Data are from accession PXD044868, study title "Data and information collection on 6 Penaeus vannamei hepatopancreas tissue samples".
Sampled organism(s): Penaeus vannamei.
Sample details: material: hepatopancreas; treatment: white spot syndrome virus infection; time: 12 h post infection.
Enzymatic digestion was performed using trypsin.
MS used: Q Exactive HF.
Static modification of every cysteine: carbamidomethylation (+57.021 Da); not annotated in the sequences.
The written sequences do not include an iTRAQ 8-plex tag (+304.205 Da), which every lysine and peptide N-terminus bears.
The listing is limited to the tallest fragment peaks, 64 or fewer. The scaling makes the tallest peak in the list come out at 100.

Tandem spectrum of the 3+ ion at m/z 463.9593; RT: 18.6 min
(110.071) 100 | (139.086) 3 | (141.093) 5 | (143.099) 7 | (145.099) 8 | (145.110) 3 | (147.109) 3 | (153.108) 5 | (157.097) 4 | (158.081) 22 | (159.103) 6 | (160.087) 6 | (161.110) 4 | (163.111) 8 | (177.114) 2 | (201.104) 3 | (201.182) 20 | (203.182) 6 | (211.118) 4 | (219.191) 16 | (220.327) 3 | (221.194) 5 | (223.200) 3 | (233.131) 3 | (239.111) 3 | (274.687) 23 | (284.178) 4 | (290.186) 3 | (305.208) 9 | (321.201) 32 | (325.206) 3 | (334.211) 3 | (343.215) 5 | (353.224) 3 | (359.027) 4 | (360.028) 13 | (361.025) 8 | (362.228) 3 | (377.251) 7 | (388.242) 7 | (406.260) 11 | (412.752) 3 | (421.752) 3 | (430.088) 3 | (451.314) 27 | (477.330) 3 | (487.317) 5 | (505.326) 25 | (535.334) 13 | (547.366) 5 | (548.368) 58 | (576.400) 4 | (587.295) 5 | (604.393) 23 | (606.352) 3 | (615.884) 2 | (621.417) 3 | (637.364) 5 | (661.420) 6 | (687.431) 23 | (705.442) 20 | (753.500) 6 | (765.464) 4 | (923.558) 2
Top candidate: TVVTHPK
Certainty: near certain
PTMs: only the fixed ones
Backbone bonds with an ion: 6 of 6
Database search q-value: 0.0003
Protein match: Clu domain-containing protein (C7M84_025309, A0A3R7MN88)
Location: 515-521
Residues whose order the peaks leave open: none
Labelled peaks:
(110.071) 100 imm. H | (139.086) 3 none | (141.093) 5 none | (143.099) 7 none | (145.099) 8 none | (145.110) 3 none | (147.109) 3 none | (153.108) 5 none | (157.097) 4 none | (158.081) 22 none | (159.103) 6 none | (160.087) 6 none | (161.110) 4 none | (163.111) 8 none | (177.114) 2 none | (201.104) 3 none | (201.182) 20 none | (203.182) 6 none | (211.118) 4 int. TH-CO | (219.191) 16 none | (220.327) 3 none | (221.194) 5 none | (223.200) 3 none | (233.131) 3 none | (239.111) 3 int. TH | (274.687) 23 y2++ | (284.178) 4 none | (290.186) 3 none | (305.208) 9 cleaved tag | (321.201) 32 none | (325.206) 3 none | (334.211) 3 none | (343.215) 5 y3++ | (353.224) 3 none | (359.027) 4 none | (360.028) 13 none | (361.025) 8 none | (362.228) 3 none | (377.251) 7 none | (388.242) 7 none | (406.260) 11 b1 | (412.752) 3 b5-H2O++ | (421.752) 3 b5++ | (430.088) 3 none | (451.314) 27 y1 | (477.330) 3 a2 | (487.317) 5 b2-H2O | (505.326) 25 b2 | (535.334) 13 none | (547.366) 5 none | (548.368) 58 y2 | (576.400) 4 a3 | (587.295) 5 none | (604.393) 23 b3 | (606.352) 3 none | (615.884) 2 none | (621.417) 3 none | (637.364) 5 none | (661.420) 6 none | (687.431) 23 b4-H2O | (705.442) 20 b4 | (753.500) 6 none | (765.464) 4 none | (923.558) 2 none